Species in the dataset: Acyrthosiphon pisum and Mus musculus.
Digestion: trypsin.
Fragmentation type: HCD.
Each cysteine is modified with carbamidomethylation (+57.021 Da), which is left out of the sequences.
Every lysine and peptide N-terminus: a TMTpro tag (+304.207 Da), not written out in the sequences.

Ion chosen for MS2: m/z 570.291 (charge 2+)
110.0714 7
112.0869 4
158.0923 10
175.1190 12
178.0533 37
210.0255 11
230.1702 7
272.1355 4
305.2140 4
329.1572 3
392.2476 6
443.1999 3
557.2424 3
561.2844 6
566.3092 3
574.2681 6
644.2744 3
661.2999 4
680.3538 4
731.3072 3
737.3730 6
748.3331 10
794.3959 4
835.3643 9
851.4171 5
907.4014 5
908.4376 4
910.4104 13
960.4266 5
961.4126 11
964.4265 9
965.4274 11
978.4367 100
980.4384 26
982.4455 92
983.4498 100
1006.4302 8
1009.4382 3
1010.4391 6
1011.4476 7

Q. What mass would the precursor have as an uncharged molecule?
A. M = (m/z − 1.00728) × 2 = 1138.567 Da.

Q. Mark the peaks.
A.
ion	m/z
y1	175.1190
y8	574.2681
y9	661.2999
y10	748.3331
b1	392.2476
b3	566.3092
b5	680.3538
b6	737.3730
b7	794.3959
b8	851.4171
b9	908.4376
y1-NH3	158.0923
y3-NH3	272.1355
y4-NH3	329.1572
y6-NH3	443.1999
y8-NH3	557.2424
y9-NH3	644.2744
y10-NH3	731.3072
precursor-H2O^2	561.2844
Imm-R-NH3	112.0869
tag ion	305.2140

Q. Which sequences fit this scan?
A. SSSGGGGGGGR - 99%